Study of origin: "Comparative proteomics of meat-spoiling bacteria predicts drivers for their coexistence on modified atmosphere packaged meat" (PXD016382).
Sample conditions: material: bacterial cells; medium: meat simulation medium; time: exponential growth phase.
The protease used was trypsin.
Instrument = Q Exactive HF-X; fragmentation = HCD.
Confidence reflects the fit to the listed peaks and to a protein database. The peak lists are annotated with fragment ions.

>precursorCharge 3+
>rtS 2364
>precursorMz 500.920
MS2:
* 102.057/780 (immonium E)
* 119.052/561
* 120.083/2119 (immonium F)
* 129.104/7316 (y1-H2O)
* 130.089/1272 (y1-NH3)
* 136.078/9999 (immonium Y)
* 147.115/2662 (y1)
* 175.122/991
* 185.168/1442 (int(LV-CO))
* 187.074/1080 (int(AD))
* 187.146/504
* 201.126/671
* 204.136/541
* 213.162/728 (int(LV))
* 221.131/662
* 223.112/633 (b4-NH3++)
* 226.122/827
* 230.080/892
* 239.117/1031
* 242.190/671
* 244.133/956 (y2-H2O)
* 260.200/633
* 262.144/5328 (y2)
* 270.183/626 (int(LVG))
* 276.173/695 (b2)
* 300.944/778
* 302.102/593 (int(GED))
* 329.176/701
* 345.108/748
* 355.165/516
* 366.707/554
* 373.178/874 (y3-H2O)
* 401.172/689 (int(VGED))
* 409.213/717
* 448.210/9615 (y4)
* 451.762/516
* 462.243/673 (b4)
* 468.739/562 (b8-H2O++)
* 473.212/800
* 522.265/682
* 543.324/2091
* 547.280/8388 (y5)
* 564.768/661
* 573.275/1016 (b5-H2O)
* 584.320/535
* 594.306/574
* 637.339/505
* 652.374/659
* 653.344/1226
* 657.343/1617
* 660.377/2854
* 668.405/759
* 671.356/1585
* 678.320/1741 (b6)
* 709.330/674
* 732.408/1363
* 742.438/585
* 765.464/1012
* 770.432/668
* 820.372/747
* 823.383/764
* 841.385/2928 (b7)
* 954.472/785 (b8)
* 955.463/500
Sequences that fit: {"FKADESYLVGEDK": "99%"}
Mods: none; Molecular formula: C67H101N15O24; Monoisotopic mass: 1499.7144 Da; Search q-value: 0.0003; Measured neutral mass: 1499.738 Da; Stretches of unproven order: F1-K2, A3-D4, E5-S6, G10-E11